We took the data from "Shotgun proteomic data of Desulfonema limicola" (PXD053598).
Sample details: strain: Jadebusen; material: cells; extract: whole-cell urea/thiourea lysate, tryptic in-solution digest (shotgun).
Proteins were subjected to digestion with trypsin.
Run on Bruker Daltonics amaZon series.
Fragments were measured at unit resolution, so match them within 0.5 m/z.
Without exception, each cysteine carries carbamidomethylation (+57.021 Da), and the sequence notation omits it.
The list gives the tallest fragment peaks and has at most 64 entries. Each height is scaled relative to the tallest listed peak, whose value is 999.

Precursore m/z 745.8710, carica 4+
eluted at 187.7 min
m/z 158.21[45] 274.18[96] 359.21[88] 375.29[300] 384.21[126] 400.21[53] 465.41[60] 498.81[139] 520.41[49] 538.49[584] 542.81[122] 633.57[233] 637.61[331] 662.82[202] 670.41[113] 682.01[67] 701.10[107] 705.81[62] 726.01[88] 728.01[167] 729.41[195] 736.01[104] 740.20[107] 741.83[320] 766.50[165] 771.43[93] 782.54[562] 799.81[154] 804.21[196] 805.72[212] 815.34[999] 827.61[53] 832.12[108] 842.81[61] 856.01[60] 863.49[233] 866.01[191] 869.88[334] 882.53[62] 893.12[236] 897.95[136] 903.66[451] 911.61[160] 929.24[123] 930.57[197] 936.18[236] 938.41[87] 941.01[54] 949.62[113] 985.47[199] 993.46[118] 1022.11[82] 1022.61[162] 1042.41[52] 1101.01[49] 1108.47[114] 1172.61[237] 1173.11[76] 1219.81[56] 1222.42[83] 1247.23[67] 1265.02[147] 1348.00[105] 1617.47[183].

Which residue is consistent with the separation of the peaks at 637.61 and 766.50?
Spacing 128.89 -> glutamate (E), residue mass 129.04.

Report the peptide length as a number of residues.
The peptide has 26 residues.

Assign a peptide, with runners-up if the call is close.
WLYHEILEPGVLVHVAEGGDEVYTVR
Confidence in the match: firm, 98%

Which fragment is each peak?
y2 +VR 274.18, y3 +T 375.29, y4 +Y 538.49, y5 +V 637.61, y6 +E 766.50, y8 +GD 938.41, b5 729.41, b8++ +ILE 542.81, b12++ 726.01, b16++ 929.24, b17++ +E 993.46, b17+++ 662.82, b18++ +G 1022.11, b18+++ 682.01, b19+++ +G 701.10, b20++ +D 1108.47, b21++ +E 1172.61, b21+++ 782.54, b22++ +V 1222.42, b22+++ 815.34, b23+++ +Y 869.88, b25+++ +TV 936.18, y1-NH3 158.21, y4-H2O 520.41, prec-H2O++++ 741.83

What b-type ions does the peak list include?
b5, b8, b12, b16, b17, b18, b19, b20, b21, b22, b23 and b25.

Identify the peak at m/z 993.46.
The ion at m/z 993.46 is b17++, corresponding to the first 17 residues (WLYHEILEPGVLVHVAE), charge 2+.

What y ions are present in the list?
y2, y3, y4, y5, y6 and y8.